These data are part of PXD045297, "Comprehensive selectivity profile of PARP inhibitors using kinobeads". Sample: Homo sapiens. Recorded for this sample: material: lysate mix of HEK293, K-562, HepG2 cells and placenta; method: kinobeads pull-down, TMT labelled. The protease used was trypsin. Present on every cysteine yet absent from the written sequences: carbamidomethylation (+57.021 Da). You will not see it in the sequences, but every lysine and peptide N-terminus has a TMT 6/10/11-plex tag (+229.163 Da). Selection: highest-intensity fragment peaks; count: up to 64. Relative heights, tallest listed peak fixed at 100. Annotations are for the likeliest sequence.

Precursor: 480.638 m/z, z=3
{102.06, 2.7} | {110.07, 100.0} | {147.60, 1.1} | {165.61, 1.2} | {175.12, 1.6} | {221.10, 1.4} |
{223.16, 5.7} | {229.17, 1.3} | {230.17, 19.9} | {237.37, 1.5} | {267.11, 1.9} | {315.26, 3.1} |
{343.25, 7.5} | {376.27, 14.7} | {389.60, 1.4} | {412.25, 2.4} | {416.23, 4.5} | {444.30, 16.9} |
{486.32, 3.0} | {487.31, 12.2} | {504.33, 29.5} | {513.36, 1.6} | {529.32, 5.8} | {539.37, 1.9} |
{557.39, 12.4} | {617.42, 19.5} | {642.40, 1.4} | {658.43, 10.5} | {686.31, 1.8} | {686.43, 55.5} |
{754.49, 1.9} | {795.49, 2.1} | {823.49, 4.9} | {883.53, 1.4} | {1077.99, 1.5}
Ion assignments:
* 376.27 = y1 +K
* 504.33 = y2 +Q
* 617.42 = y3 +I
* 754.49 = y4 +H
* 883.53 = y5 +E
* 343.25 = b1 +L
* 444.30 = b2 +T
* 557.39 = b3 +L
* 686.43 = b4 +E
* 823.49 = b5 +H
* 412.25 = b5^2
* 487.31 = y2-17
* 539.37 = b3-18
* 315.26 = a1
* 658.43 = a4
* 795.49 = a5
* 267.11 = int EH
* 102.06 = imm E
* 110.07 = imm H
* 230.17 = cleaved tag
Candidates, best first: {"LTLEHIQK": 0.99}
Formula: C60[13C]8H116N14[15N]2O17
Theoretical neutral mass: 1438.8913 Da
Share of listed intensity explained: 90%
Bond coverage: 7 of 7
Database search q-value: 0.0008
From protein: Serine/threonine-protein kinase BRSK2 (BRSK2, Q8IWQ3)
Residues: 259-266
Protein's organism: Homo sapiens